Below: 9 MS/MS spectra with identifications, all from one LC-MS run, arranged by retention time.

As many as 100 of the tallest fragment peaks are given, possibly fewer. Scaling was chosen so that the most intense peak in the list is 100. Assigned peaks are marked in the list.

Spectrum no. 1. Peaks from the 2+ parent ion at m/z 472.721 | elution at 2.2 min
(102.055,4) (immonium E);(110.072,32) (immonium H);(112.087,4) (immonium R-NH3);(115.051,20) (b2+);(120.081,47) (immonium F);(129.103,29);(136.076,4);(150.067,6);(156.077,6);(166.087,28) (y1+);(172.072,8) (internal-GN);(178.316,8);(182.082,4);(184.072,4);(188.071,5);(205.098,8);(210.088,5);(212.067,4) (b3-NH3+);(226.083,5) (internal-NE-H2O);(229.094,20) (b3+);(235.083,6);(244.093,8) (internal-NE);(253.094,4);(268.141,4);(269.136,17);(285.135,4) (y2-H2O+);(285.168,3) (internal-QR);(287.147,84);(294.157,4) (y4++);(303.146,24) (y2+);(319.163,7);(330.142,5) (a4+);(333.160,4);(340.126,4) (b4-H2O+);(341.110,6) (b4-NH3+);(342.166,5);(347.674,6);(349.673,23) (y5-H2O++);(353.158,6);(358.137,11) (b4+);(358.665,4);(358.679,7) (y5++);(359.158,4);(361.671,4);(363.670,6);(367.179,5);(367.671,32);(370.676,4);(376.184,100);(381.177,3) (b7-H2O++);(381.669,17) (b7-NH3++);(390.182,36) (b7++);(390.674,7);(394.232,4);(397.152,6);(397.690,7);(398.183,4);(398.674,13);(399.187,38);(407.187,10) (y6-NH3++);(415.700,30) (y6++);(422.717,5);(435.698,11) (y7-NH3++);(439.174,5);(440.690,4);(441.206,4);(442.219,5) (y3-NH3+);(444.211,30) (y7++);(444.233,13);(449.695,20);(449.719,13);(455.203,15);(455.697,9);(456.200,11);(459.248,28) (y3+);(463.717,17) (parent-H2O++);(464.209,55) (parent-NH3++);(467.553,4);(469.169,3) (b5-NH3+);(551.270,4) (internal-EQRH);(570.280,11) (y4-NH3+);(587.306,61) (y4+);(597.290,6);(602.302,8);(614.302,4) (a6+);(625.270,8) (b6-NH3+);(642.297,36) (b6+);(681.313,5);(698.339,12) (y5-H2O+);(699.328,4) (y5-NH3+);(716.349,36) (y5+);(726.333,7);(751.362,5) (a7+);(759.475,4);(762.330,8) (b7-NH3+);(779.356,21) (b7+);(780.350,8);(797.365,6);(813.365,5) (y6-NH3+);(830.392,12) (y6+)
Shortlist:
1) GGNEQRHF - 99%
Elemental formula: C39H57N15O13; Theoretical neutral mass: 943.4260 Da; Matched intensity: 55%; From protein: Protocadherin Fat 4 (FAT4, Q6V0I7); Protein positions: 400-407; Species: Homo sapiens

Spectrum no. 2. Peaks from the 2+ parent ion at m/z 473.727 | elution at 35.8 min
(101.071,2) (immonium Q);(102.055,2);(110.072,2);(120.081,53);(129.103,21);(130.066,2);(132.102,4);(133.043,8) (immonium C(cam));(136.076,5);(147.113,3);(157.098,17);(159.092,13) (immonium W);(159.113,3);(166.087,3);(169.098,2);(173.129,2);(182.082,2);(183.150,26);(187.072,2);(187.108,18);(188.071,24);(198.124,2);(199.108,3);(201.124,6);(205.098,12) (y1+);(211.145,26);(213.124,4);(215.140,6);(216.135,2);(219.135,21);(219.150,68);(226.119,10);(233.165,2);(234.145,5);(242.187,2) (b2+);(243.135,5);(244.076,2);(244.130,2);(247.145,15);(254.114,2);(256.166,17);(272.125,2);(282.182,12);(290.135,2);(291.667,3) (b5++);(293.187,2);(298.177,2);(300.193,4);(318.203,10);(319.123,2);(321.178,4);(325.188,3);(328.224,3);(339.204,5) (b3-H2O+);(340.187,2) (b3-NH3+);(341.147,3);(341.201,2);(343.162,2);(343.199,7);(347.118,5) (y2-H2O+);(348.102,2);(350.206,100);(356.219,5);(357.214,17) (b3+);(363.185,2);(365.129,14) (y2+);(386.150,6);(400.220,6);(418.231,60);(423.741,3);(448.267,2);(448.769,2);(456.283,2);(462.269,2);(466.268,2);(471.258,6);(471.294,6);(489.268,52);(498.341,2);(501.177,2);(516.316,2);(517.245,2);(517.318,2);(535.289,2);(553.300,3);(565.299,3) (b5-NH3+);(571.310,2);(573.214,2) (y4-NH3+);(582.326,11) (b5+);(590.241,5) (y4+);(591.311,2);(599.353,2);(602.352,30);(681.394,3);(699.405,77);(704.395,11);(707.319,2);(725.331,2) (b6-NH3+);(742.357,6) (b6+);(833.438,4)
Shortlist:
1) KLDPQC[Carbamidomethyl]W - 90%
Elemental formula: C42H63N11O12S; Theoretical neutral mass: 945.4378 Da; Matched intensity: 11%; From protein: Serine hydroxymethyltransferase, cytosolic (SHMT1, P34896); Protein positions: 105-111; Species: Homo sapiens

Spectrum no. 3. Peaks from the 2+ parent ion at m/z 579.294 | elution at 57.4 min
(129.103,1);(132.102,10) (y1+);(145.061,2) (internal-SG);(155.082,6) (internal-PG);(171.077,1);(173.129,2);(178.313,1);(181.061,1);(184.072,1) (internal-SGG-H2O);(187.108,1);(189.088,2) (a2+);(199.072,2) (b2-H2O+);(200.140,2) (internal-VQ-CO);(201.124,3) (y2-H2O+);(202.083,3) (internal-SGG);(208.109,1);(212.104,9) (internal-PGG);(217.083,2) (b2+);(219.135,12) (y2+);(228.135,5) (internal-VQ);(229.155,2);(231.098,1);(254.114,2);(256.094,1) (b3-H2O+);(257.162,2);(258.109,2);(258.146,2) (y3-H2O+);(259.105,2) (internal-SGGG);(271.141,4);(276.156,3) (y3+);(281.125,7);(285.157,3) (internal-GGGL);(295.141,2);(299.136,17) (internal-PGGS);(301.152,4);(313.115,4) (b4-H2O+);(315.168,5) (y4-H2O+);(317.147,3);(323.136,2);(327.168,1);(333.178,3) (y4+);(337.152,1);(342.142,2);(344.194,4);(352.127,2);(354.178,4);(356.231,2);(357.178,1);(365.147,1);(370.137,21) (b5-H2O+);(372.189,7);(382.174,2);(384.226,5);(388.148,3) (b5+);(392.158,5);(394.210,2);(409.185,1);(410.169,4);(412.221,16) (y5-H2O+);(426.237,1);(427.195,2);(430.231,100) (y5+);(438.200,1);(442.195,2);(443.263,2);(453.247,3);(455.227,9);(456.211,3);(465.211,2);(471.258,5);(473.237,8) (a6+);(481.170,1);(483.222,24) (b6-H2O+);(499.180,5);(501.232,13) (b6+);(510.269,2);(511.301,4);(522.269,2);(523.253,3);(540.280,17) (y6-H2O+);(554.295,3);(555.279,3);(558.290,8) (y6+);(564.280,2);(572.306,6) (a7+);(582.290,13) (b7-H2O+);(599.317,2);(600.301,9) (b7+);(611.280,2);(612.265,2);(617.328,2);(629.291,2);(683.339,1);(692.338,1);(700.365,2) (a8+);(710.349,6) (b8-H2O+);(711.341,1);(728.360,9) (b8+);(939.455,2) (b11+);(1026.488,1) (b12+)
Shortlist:
1) ESGGGLVQPGGSL - 99%
Elemental formula: C48H80N14O19; Theoretical neutral mass: 1156.5724 Da; Matched intensity: 70%

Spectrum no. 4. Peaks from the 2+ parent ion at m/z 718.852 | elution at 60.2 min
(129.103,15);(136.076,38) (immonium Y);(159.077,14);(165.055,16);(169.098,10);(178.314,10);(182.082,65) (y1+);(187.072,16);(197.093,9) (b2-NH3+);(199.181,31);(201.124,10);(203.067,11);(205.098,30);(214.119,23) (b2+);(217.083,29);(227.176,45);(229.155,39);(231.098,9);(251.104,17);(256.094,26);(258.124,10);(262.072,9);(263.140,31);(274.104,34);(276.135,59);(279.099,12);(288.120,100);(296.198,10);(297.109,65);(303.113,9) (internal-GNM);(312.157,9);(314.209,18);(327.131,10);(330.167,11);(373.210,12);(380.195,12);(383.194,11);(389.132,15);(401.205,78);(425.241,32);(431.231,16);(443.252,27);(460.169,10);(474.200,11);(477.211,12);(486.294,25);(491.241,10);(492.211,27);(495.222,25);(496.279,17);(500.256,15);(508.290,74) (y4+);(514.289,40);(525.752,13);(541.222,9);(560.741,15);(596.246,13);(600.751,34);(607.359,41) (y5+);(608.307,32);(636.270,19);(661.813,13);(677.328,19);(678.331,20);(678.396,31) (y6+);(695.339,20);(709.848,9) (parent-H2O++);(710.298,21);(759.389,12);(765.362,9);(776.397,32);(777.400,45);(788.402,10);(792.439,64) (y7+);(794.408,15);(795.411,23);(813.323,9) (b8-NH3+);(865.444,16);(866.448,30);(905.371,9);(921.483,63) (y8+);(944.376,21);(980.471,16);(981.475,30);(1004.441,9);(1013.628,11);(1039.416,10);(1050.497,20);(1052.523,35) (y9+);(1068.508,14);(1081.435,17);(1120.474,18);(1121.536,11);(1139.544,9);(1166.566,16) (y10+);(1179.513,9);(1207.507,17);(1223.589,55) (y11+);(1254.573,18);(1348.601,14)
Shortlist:
1) VNGNMENAVGRLY - 99%
Elemental formula: C60H97N19O20S; Theoretical neutral mass: 1435.6878 Da; Matched intensity: 23%; From protein: Neprilysin (MME, P08473); Protein positions: 415-427; Species: Homo sapiens

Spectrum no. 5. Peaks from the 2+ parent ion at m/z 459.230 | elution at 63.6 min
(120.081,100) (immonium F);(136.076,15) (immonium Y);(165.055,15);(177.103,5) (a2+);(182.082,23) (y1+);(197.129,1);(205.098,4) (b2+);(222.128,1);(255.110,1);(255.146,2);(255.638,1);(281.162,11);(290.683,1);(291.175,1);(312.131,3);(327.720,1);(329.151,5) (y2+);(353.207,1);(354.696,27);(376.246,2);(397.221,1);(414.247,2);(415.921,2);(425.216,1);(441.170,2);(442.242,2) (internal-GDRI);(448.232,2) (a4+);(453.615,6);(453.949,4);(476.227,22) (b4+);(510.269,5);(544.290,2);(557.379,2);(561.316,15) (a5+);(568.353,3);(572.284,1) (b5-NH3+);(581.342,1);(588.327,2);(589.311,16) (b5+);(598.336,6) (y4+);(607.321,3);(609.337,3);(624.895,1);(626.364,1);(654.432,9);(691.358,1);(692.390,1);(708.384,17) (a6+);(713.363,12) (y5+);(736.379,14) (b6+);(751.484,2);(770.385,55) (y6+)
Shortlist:
1) FGDRIFY - 99%
Elemental formula: C45H60N10O11; Theoretical neutral mass: 916.4443 Da; Matched intensity: 71%; From protein: Pro-epidermal growth factor (EGF, P01133); Protein positions: 255-261; Species: Homo sapiens

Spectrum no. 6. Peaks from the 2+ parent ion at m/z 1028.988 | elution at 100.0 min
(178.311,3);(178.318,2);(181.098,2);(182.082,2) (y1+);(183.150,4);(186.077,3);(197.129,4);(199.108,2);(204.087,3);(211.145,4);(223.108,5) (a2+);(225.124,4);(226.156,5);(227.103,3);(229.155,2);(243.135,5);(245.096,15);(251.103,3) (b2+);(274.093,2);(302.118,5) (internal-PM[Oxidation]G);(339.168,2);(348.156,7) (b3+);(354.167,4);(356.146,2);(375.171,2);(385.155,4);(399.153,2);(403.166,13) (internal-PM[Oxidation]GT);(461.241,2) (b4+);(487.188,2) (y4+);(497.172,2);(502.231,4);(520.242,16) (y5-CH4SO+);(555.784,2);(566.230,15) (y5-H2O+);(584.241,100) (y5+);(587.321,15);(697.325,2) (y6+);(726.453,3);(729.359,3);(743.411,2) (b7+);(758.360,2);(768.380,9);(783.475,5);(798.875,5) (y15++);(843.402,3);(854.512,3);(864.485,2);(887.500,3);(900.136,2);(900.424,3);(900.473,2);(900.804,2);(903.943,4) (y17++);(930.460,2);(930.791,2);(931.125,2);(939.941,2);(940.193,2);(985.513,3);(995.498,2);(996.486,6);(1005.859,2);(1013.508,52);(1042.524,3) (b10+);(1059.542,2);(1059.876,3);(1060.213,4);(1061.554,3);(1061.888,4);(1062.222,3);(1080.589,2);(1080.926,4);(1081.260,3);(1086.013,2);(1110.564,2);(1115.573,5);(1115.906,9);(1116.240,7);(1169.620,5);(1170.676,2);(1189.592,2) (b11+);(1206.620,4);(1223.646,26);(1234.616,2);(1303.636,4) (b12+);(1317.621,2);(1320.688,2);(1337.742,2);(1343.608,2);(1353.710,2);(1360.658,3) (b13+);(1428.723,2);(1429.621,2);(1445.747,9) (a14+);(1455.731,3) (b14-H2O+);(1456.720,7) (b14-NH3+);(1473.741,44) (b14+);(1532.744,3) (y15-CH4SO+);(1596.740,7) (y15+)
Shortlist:
1) SYPLPKGPSDFNGLPM[Oxidation]GTY - 99%
Elemental formula: C94H137N21O29S; Theoretical neutral mass: 2055.9612 Da; Matched intensity: 46%; From protein: IST1 homolog (IST1, P53990); Protein positions: 244-262; Species: Homo sapiens

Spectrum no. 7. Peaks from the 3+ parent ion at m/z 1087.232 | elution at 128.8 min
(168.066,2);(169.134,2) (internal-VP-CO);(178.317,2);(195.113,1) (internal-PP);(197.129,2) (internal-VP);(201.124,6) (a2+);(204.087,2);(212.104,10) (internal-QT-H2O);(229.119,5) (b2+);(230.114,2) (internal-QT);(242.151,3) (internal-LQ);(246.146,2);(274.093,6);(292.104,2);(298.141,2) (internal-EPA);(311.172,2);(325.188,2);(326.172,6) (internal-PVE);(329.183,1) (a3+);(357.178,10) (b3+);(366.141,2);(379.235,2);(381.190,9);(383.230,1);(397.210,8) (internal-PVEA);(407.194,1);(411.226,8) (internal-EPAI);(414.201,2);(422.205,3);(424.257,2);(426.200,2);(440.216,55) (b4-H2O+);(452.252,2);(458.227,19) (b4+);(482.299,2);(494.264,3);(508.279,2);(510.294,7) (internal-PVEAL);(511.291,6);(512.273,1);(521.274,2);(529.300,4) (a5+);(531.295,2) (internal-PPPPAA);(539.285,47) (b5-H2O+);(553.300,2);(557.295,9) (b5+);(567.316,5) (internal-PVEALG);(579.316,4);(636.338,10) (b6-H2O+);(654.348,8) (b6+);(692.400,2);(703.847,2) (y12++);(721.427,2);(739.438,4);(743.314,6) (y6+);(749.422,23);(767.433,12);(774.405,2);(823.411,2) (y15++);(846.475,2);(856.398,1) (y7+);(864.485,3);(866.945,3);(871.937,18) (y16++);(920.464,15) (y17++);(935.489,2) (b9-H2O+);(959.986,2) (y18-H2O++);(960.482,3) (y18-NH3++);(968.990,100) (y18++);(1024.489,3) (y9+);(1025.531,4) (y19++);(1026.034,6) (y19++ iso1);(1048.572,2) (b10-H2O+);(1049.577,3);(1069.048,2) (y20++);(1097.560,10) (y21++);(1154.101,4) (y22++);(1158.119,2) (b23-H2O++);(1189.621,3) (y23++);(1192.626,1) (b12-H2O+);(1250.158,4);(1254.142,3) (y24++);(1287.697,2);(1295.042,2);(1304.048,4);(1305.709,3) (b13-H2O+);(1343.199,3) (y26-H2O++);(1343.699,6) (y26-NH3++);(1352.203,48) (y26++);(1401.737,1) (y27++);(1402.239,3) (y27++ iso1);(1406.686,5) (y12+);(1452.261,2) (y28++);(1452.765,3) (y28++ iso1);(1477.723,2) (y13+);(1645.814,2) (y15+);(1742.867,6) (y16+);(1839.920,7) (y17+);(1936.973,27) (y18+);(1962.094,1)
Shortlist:
1) DLQTVPVEALGSLPPPPAAPREPAIHSEGQW - 99%
Elemental formula: C147H227N39O45; Theoretical neutral mass: 3258.6673 Da; Matched intensity: 80%; From protein: Lysosomal alpha-glucosidase (GAA, P10253); Protein positions: 774-804; Species: Homo sapiens

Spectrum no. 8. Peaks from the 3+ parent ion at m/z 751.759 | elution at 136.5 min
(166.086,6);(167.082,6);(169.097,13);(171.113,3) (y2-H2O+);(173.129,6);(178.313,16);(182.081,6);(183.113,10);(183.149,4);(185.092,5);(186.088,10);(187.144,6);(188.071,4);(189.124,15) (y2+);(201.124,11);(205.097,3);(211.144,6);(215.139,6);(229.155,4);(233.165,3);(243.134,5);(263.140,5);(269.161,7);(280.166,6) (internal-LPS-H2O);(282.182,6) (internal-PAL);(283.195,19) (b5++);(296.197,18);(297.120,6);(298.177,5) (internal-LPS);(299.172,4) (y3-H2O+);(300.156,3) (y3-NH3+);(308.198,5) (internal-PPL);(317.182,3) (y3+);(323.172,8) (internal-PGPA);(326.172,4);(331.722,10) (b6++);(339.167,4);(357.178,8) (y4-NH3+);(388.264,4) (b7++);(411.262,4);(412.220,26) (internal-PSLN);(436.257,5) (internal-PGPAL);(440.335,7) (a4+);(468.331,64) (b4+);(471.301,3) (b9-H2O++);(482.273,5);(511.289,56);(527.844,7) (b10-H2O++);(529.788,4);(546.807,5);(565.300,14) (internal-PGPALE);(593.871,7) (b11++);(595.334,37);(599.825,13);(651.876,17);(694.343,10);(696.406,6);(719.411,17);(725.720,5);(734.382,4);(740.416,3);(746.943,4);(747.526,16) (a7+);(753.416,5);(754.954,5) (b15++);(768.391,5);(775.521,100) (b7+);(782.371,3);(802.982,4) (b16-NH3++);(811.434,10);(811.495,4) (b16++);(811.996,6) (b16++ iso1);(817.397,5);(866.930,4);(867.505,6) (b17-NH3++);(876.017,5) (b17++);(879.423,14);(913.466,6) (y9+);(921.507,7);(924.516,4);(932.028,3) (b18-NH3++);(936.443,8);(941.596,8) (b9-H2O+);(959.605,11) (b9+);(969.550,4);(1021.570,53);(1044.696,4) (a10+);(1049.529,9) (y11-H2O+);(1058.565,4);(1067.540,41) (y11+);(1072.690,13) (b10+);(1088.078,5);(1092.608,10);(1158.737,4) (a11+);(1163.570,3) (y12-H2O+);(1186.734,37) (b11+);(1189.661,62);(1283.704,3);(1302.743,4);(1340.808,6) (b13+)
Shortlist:
1) RVLVPPLPSLNPGPALEEGQGL - 99%
Elemental formula: C102H169N27O30; Theoretical neutral mass: 2252.2529 Da; Matched intensity: 48%; From protein: Nectin-4 (NECTIN4, Q96NY8); Protein positions: 144-165; Species: Homo sapiens
Probable co-eluting peptide: VTLPAPLDTINVHL [z=2] - b2+ 201.124, y2+ 269.161, b4+ 411.262, y4+ 482.273, y6+ 696.406, y7+ 811.434, y8+ 924.516, y9+ 1021.570, y10+ 1092.608, y11+ 1189.661, y12+ 1302.743

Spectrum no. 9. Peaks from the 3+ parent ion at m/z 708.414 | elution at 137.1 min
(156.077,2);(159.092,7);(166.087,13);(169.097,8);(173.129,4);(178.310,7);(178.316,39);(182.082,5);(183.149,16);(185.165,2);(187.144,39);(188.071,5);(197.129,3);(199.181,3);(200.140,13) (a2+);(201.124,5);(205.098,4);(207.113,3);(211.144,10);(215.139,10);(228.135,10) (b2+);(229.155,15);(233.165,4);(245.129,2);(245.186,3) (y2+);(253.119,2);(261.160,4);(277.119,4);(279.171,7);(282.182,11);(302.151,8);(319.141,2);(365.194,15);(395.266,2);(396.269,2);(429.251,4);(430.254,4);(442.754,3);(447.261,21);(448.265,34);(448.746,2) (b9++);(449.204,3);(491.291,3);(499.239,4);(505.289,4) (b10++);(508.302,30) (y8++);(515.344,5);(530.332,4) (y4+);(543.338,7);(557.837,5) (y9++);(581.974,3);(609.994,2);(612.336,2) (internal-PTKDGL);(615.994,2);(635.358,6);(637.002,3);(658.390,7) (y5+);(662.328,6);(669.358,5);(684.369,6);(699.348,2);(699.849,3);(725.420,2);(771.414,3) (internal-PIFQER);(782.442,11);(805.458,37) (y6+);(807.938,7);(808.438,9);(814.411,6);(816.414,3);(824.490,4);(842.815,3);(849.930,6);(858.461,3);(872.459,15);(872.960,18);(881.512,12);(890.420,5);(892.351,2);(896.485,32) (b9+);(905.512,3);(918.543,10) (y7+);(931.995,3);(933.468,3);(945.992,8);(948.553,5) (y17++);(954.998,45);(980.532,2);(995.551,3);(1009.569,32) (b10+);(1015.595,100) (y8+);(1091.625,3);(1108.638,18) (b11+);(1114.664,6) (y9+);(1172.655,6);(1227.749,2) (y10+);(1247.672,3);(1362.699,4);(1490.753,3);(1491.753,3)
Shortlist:
1) NIGPTKDGLIVPIFQERLL - 99%
Elemental formula: C98H163N25O27; Theoretical neutral mass: 2122.2150 Da; Matched intensity: 36%; From protein: Tissue alpha-L-fucosidase (FUCA1, P04066); Protein positions: 338-356; Species: Homo sapiens

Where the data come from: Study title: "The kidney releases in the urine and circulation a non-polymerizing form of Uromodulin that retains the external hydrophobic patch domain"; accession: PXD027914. Sample origin: Homo sapiens. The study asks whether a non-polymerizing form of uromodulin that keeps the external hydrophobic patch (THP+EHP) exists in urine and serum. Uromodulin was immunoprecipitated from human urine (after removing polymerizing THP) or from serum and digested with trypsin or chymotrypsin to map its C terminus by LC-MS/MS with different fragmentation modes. Recorded for this sample: method: Orbitrap Fusion Lumos, chymotrypsin digest, EThcD. The peptides result from digestion with chymotrypsin. Fragmentation used: HCD.